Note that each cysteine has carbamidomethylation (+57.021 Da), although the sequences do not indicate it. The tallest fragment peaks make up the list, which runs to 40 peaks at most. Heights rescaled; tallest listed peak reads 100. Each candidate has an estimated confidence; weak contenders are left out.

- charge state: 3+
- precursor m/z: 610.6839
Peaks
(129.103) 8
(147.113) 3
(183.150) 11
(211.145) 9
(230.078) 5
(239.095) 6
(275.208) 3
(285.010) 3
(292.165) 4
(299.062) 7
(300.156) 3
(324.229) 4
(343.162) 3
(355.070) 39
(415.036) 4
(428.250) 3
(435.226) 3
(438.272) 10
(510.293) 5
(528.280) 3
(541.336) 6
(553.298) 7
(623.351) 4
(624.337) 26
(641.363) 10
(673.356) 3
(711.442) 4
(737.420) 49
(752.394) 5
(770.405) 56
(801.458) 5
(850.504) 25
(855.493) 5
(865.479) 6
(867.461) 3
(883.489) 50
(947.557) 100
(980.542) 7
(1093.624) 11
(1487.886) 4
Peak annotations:
| m/z | ion |
|---|---|
| 129.103 | y1-H2O |
| 147.113 | y1 |
| 183.150 | int. IP-CO |
| 211.145 | int. IP |
| 230.078 | b3 |
| 275.208 | y2 |
| 292.165 | int. YK |
| 300.156 | int. LAD |
| 324.229 | int. IPL |
| 343.162 | b4 |
| 428.250 | int. GKLE |
| 438.272 | y3 |
| 510.293 | int. PLLAD |
| 528.280 | b6 |
| 553.298 | y4 |
| 623.351 | b7-H2O |
| 624.337 | y5 |
| 641.363 | b7 |
| 673.356 | int. PLLADY |
| 737.420 | y6 |
| 752.394 | b8-H2O |
| 770.405 | b8 |
| 850.504 | y7 |
| 855.493 | a9 |
| 865.479 | b9-H2O |
| 883.489 | b9 |
| 947.557 | y8 |
| 980.542 | b10 |
| 1093.624 | b11 |
| 1487.886 | y13 |
Match: DGGLGKLEIPLLADYKK
Match confidence: 0.99
Calculated monoisotopic mass: 1829.0299 Da | Cleavages seen: 13 of 16 | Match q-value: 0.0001 | From protein: thioredoxin-dependent peroxiredoxin (LOC113495017, A0A7E5VM30) | Organism: Trichoplusia ni | Observed mass: 1829.030 Da

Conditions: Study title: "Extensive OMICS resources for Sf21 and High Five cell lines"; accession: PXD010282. Organisms in this study: Spodoptera frugiperda and Trichoplusia ni. Sample details: strain: High Five; material: cells; extract: tryptic peptides, high pH reversed-phase prefractionated; method: MaxQuant Andromeda peak list, HCD FTMS. Enzyme used for proteolysis: trypsin. Fragment peaks have been charge-reduced to 1+ wherever their charge could be determined.